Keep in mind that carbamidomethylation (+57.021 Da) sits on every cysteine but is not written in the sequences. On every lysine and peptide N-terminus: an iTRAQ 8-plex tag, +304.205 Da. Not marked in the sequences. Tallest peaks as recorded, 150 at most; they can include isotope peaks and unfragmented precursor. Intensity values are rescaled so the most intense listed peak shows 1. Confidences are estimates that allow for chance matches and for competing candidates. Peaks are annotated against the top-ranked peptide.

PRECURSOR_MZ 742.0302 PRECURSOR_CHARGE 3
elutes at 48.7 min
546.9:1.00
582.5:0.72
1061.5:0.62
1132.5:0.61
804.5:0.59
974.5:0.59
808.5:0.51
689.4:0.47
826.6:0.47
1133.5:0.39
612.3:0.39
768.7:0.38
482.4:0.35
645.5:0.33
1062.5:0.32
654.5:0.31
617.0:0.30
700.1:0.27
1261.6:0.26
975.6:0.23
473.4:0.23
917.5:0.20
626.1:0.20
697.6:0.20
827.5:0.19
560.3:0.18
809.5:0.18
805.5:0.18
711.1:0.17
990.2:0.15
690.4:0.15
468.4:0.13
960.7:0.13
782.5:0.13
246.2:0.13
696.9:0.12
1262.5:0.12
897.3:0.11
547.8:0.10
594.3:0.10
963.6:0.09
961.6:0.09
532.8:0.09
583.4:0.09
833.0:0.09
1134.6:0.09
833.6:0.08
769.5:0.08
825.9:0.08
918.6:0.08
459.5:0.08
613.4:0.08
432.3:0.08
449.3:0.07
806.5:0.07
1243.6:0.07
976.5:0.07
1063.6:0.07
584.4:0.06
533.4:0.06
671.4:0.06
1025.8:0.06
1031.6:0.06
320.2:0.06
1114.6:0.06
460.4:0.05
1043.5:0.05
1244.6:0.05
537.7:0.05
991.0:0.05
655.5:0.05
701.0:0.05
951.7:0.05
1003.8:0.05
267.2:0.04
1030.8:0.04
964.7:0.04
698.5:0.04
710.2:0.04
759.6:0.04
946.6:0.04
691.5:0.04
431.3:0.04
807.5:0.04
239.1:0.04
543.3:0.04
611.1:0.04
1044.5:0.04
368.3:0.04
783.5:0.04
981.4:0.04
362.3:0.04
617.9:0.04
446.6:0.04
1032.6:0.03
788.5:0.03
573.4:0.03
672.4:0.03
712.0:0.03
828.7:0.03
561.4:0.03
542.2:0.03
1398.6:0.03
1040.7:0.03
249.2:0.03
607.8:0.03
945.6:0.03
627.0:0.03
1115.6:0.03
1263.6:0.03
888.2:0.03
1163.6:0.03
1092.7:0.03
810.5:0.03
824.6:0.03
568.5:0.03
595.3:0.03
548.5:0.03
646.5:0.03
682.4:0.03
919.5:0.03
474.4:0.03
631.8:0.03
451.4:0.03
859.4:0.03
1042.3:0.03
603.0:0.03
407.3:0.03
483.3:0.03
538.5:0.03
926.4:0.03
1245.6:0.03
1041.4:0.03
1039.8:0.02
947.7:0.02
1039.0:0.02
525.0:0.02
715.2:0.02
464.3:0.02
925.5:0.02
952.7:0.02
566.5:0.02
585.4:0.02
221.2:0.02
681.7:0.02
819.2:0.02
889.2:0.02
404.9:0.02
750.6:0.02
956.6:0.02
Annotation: y(2) 246.2, b(1) 362.3, b(2)-H2O 431.3, b(2) 449.3, b(6)++ 482.4, b(7)++ 546.9, y(5) 560.3, y(5) M+1 561.4, b(8)++ 582.5, b(3)-H2O 594.3, b(3)-H2O M+1 595.3, b(3) 612.3, b(3) M+1 613.4, b(9)-H2O++ 617.0, b(9)++ 626.1, b(10)-H2O++ 645.5, b(10)++ 654.5, y(6)-H2O 671.4, y(6) 689.4, y(6) M+1 690.4, y(13)++ 700.1, b(11)++ 711.1, b(12)++ 768.7, y(7) 804.5, y(7) M+1 805.5, b(5)-H2O 808.5, b(5)-H2O M+1 809.5, b(5) 826.6, b(5) M+1 827.5, b(13)++ 833.0, b(14)++ 897.3, y(8) 917.5, y(8) M+1 918.6, b(15)++ 925.5, b(6)-H2O 945.6, b(6) 963.6, b(6) M+1 964.7, y(9) 974.5, y(9) M+1 975.6, b(16)++ 990.2, y(10) 1061.5, y(10) M+1 1062.5, b(7) 1092.7, y(11) 1132.5, y(11) M+1 1133.5, b(8) 1163.6, y(12) 1261.6, y(12) M+1 1262.5, y(13) 1398.6
Call: GSYLTHEASGLDEQGEAR
Probability correct: 99%
Elemental formula: C86[13C]7H146N27[15N]O35
Calculated monoisotopic mass: 2223.0711 Da
Mass error: -1.0 ppm
Share of listed intensity explained: 71%
Bonds covered: 15 of 17
Source protein: Cell adhesion molecule 4 (Cadm4, Q1WIM1)
Protein positions: 353-370
Neutral mass: 2223.069 Da
Order not fixed by the main ion series: L4-T5, A17-R18

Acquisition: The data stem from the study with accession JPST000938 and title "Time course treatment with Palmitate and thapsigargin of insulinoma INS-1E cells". Biological source: Rattus rattus. The sample: material: INS-1E insulinoma cells; strain: INS-1E. The protease used was trypsin. The measurements used LTQ Orbitrap Velos as the mass spectrometer and CID for fragmentation. Expect fragment mass errors of up to 0.5 m/z.